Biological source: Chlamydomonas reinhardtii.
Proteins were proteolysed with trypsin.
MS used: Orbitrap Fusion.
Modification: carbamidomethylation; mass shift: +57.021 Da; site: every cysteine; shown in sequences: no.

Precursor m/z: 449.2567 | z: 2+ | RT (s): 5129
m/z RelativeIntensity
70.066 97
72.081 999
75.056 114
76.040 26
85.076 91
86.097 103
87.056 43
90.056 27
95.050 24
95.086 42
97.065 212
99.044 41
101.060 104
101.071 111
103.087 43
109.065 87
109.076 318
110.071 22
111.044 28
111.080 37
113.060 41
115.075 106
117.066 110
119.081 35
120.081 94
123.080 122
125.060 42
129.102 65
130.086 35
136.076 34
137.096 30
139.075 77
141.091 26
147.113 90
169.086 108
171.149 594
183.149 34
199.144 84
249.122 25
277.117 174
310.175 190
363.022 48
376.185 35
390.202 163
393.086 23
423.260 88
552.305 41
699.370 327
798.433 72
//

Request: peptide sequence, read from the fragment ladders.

The neutral mass is 896.499 Da for the 2+ precursor at m/z 449.2567.

The y ions, taken from the C-terminus, build up from water plus a proton (19.018):
y1 147.113: +128.095 = K
y2 310.175: +163.062 = Y
y3 423.260: +113.085 = L/I
y4 552.305: +129.045 = E
y5 699.370: +147.065 = F
y6 798.433: +99.063 = V
Remaining mass between the last y ion and MH+: 99.07 = V

So the match is VVFELYK, and its mass works out to 896.501 Da. Note that the steps do not separate L from I.

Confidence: high, 99%
Peak labels:
- 72.08: V immonium
- 171.15: a_2
- 699.37: y_5
- 310.18: y_2
- 277.12: int(FE)
- 390.20: int(FEL)
- 86.10: L/I immonium
- 120.08: F immonium
- 147.11: y_1
- 423.26: y_3
- 199.14: b_2
- 798.43: y_6
- 129.10: y_1-H2O
- 552.31: y_4
- 130.09: y_1-NH3
- 376.19: int(VFE)
- 136.08: Y immonium
- 249.12: int(FE-CO)